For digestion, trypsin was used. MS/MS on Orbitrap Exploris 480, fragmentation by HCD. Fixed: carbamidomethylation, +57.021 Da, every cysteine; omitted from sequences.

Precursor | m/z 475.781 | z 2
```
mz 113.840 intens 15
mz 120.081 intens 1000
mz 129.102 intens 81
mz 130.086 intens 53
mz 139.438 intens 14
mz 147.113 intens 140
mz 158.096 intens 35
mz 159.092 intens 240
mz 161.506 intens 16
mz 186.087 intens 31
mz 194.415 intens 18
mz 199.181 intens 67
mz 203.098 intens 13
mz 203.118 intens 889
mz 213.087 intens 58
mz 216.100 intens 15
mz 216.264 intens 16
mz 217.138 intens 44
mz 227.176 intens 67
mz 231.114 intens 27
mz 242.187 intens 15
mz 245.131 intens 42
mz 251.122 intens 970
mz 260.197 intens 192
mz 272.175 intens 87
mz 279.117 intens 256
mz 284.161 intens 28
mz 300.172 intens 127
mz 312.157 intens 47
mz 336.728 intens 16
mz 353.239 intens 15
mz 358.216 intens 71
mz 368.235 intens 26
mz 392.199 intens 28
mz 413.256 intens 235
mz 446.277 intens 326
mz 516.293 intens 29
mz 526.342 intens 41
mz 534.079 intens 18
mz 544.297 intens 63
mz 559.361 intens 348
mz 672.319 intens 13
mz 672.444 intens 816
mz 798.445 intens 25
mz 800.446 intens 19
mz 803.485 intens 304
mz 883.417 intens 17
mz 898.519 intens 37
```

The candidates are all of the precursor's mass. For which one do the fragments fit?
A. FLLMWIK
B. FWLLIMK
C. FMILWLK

Answer C: FMILWLK. The b and y ions that match come to 4 for A, 2 for B and 9 for C.

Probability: 0.99
Peak annotations: y1 +K (147.113) | y2 +L (260.197) | y3 +W (446.277) | y4 +L (559.361) | y5 +I (672.444) | y5++ (336.728) | y6 +M (803.485) | b2 +FM (279.117) | b3 +I (392.199) | y1-H2O (129.102) | y1-NH3 (130.086) | y2-H2O (242.187) | a2 (251.122) | internal IL-CO (199.181) | internal MI-CO (217.138) | internal IL (227.176) | internal MI (245.131) | internal LW-CO (272.175) | internal LW (300.172) | internal MIL (358.216) | internal ILW (413.256) | internal ILWL (526.342) | internal MILW (544.297) | immonium F (120.081) | immonium W (159.092)